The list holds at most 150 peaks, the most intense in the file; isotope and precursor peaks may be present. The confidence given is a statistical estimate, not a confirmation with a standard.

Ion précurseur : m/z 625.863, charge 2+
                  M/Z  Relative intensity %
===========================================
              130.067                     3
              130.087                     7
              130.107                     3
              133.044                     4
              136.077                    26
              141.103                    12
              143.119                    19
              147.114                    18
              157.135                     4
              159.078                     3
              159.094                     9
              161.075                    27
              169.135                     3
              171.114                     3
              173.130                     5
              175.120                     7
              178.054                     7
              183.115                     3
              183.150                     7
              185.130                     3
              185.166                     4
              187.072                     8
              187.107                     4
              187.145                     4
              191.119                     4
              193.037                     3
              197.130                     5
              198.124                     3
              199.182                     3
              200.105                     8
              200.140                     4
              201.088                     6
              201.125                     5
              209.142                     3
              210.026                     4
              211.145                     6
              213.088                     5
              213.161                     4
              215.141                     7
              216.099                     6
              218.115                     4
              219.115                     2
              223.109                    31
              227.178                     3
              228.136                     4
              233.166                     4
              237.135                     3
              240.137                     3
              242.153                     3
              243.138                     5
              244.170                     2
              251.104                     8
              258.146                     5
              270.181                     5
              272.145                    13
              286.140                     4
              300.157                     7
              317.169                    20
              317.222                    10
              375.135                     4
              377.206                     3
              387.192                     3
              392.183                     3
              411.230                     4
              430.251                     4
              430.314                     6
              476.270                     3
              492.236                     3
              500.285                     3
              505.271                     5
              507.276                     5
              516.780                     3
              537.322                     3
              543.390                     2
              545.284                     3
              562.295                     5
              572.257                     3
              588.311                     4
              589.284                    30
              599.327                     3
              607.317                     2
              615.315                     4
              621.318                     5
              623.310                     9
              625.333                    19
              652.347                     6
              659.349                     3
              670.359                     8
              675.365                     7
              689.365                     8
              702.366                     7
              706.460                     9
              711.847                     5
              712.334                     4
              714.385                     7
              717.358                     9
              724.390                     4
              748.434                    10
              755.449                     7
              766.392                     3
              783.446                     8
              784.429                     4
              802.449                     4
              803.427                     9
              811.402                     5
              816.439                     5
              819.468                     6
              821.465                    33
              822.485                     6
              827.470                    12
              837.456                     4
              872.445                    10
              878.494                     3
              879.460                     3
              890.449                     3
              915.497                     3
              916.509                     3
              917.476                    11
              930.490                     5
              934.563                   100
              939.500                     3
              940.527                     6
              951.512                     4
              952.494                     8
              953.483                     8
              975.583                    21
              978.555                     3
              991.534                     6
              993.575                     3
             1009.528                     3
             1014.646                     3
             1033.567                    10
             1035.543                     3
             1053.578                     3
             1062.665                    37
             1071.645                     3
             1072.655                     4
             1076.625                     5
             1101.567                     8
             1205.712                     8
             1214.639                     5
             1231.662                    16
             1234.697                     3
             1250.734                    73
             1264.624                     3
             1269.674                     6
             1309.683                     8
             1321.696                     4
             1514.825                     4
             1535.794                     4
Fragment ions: 130.09 is y1-NH3; 136.08 is imm. Y; 147.11 is y1; 161.08 is a1; 317.17 is b2; 317.22 is y3; 392.18 is internal LDY; 430.25 is b3; 430.31 is y4; 505.27 is internal LDYI; 543.39 is y5; 545.28 is b4; 706.46 is y6; 803.43 is b6-H2O; 916.51 is b7-H2O; 917.48 is b7-NH3; 934.56 is y8; 991.53 is b8; 1062.67 is y9; 1250.73 is parent
Sequence: [Carbamidomethyl]-MKLDYILGLK, toss-up or MK[Carbamidomethyl]LDYILGLK, long shot or M[Carbamidomethyl]KLDYILGLK, long shot
The site of the modification is ambiguous.
Observed mass: 1249.711 Da

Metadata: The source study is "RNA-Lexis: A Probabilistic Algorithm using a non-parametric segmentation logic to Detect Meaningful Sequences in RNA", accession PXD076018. The sample is from Homo sapiens. Protease: trypsin. Spectrometer: Orbitrap Exploris 480. Fragment peaks have been charge-reduced to 1+ wherever their charge could be determined.